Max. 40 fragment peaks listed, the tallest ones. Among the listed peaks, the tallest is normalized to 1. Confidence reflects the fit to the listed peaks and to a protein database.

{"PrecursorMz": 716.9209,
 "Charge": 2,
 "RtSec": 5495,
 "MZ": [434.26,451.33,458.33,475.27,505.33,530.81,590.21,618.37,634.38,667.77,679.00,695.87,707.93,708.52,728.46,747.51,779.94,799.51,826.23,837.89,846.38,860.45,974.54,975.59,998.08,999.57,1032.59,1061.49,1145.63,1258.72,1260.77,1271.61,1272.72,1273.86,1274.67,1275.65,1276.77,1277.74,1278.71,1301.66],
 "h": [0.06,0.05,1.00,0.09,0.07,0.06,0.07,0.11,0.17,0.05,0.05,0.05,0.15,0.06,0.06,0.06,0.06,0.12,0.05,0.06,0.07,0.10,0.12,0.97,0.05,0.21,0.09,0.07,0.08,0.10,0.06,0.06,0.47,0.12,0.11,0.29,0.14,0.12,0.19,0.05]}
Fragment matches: 458.33 -> y4+ | 799.51 -> y7+ | 999.57 -> y9+ | 434.26 -> b1+ | 505.33 -> b2+ | 634.38 -> b3+ | 747.51 -> b4+ | 860.45 -> b5+ | 975.59 -> b6+ | 1032.59 -> b7+ | 1145.63 -> b8+ | 1258.72 -> b9+ | 707.93 -> parent-H2O++
Sequence: [TMTpro]-EAELLDGLLR, probability 0.99
Modifications: a TMTpro tag on the N-terminus
Monoisotopic mass: 1431.8258 Da
Share of listed intensity explained: 54%
Bonds covered: 9 of 9
Organism: Streptomyces formicae
Observed mass: 1431.827 Da
Cleavage: one end was not made by the enzyme
Order taken from the database: none

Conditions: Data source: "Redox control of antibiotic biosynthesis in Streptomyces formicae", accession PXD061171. The sample analysed here came from Streptomyces formicae. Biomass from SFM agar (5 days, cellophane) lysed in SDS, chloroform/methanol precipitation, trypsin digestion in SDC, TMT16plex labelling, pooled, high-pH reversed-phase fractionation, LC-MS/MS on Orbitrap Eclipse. Recorded for this sample: material: whole-cell biomass; medium: SFM agar; time: 5 days growth. Proteins were cut into peptides with trypsin. Instrument and fragmentation method: Orbitrap Eclipse, CID. Expect fragment mass errors of up to 0.5 m/z.